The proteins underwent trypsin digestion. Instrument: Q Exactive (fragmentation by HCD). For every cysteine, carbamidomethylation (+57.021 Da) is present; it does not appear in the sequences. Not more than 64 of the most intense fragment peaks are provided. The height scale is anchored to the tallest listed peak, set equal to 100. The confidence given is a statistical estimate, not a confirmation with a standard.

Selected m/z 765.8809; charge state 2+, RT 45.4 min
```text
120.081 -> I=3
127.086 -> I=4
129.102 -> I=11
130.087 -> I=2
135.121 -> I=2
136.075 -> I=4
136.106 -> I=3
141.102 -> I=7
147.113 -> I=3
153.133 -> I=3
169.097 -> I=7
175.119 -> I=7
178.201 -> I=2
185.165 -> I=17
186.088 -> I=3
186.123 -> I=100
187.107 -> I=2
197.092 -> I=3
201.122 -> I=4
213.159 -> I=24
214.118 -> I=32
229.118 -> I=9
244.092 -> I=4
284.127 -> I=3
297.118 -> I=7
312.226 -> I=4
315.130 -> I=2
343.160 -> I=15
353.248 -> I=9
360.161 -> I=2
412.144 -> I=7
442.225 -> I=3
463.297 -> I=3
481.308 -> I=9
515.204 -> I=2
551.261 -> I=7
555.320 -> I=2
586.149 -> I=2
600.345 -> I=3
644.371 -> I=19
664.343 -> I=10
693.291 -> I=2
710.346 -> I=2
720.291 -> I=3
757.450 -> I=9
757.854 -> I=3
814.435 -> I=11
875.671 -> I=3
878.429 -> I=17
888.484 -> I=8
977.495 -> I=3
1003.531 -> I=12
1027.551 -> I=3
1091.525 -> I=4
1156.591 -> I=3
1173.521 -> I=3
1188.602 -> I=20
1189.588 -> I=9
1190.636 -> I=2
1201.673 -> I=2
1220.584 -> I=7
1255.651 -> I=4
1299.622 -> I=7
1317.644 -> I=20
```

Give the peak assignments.
y1-H2O	135.121
Y immonium	136.075
y1-NH3	136.106
y1	153.133
internal-GQ	186.088
a2	186.123
b2-NH3	197.092
internal-SL	201.122
b2	214.118
internal-VE	229.118
internal-QD	244.092
internal-EGQ-H2O	297.118
internal-EGQ	315.130
b3	343.160
y3	353.248
internal-DML	360.161
y4-H2O	463.297
y4	481.308
y5	644.371
y6	757.450
y8	1003.531
y10	1188.602
y11-H2O	1299.622
y11	1317.644

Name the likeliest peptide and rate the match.
NVEGQDMLYQSLK(+6)
Certainty: very high

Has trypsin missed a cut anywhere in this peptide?
The peptide contains none.

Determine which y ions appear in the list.
y1, y3, y4, y5, y6, y8, y10 and y11.